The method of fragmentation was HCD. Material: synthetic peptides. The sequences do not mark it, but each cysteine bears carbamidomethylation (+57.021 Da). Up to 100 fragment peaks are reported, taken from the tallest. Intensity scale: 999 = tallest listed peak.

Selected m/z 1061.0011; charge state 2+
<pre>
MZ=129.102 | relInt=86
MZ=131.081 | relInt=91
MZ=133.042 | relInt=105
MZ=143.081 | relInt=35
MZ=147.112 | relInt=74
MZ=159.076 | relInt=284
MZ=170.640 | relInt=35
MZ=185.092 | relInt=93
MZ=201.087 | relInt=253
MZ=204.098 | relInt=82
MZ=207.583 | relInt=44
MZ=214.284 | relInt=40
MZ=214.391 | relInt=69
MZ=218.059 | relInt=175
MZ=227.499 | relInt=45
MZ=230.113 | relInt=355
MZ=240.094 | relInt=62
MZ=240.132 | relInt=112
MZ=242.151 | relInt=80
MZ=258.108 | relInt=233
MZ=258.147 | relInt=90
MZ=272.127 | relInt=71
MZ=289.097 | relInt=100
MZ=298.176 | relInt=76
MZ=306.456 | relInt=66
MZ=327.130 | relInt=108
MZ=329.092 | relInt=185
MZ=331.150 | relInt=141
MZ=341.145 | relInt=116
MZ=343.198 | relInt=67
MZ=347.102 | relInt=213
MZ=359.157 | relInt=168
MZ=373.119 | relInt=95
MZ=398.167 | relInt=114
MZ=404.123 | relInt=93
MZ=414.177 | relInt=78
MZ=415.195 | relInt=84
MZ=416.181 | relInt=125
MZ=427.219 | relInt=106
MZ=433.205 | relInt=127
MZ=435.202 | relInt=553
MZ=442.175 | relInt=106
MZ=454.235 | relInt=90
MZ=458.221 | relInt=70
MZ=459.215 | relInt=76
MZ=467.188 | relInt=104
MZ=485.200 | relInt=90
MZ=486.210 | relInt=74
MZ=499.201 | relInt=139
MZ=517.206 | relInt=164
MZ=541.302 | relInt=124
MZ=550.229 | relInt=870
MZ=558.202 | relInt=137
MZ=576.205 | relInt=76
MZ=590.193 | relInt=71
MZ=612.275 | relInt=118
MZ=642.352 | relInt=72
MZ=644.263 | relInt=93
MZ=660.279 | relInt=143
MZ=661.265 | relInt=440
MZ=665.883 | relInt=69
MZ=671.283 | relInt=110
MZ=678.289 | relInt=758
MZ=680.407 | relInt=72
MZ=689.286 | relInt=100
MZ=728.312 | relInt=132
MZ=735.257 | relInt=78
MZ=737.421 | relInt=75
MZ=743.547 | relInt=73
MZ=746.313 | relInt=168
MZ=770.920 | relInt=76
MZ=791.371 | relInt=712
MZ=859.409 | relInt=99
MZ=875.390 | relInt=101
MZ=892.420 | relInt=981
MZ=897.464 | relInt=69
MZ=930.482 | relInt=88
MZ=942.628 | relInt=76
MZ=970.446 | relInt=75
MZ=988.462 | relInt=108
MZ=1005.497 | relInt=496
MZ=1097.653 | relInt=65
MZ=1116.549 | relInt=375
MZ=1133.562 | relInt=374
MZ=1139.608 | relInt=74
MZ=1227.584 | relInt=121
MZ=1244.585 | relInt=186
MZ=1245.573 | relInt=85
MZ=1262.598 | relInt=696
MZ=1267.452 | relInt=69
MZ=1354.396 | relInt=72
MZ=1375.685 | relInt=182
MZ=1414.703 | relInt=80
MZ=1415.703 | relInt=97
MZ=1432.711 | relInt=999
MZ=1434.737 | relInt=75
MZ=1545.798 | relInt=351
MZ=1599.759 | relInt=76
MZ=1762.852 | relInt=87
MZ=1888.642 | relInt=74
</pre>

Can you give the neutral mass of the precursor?
Neutral mass = 2 × (m/z − 1.00728) = 2119.988 Da.

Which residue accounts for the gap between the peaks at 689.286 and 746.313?
The step is 57.027; glycine (G) has residue mass 57.021 and matches it.

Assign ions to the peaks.
129.102: y1-H2O | 131.081: a2 | 133.042: C(cam) immonium | 143.081: AA internal | 147.112: y1 | 159.076: b2 | 201.087: AE internal | 218.059: GC internal | 230.113: b3 | 242.151: QL internal | 258.108: EQ internal | 258.147: y2-NH3 | 272.127: AAE internal | 289.097: CQ internal | 329.092: EGC-H2O internal | 341.145: b4-H2O | 343.198: QLT internal | 347.102: EGC internal | 359.157: b4 | 398.167: b5-H2O | 404.123: QDC internal | 416.181: b5 | 435.202: y3 | 458.221: TLQD internal | 517.206: LQDC internal | 550.229: y4 | 558.202: b6-H2O | 576.205: b6 | 660.279: y5-H2O | 661.265: y5-NH3 | 671.283: b7-H2O | 678.289: y5 | 689.286: b7 | 728.312: b8-H2O | 746.313: b8 | 791.371: y6 | 859.409: b9 | 875.390: y7-NH3 | 892.420: y7 | 988.462: y8-NH3 | 1005.497: y8 | 1116.549: y9-NH3 | 1133.562: y9 | 1244.585: y10-H2O | 1245.573: y10-NH3 | 1262.598: y10 | 1375.685: y11 | 1414.703: y12-H2O | 1415.703: y12-NH3 | 1432.711: y12 | 1545.798: y13 | 1762.852: y15

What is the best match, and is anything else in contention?
SAAEGCLGLEQLTLQDCQK
Certainty: firm, 99%

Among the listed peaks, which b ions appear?
b2, b3, b4, b5, b6, b7, b8 and b9.